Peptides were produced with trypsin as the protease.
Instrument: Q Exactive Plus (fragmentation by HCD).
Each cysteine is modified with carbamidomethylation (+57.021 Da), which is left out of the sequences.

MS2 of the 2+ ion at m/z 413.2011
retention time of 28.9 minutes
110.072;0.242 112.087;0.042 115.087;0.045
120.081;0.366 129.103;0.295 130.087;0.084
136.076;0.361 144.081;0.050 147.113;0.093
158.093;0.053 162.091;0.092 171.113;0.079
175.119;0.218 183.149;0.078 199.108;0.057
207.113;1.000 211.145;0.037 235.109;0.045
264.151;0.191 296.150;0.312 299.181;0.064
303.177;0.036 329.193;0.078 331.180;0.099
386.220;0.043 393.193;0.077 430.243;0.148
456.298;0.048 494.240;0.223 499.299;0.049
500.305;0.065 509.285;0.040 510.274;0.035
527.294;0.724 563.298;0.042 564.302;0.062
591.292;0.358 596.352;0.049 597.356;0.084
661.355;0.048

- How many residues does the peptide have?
  Length: 7 residues.

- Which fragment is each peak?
  175.119 is y1 +R | 393.193 is y3 +M[Oxidation]A | 494.240 is y4 +T | 591.292 is y5 +P | 296.150 is y5++ | 235.109 is b2 +SF | 158.093 is y1-NH3 | 329.193 is y3-CH4SO | 430.243 is y4-CH4SO | 527.294 is y5-CH4SO | 264.151 is y5-CH4SO++ | 207.113 is a2 | 171.113 is int PT-CO | 199.108 is int PT | 112.087 is immonium R-NH3 | 120.081 is immonium F

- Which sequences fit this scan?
  SFPTM[Oxidation]AR
Probability: 95%

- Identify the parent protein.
  Protein virilizer homolog (VIRMA, Q69YN4), residues 652 to 658.

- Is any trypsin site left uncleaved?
  Missed cleavages: none.

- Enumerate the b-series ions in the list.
  b2.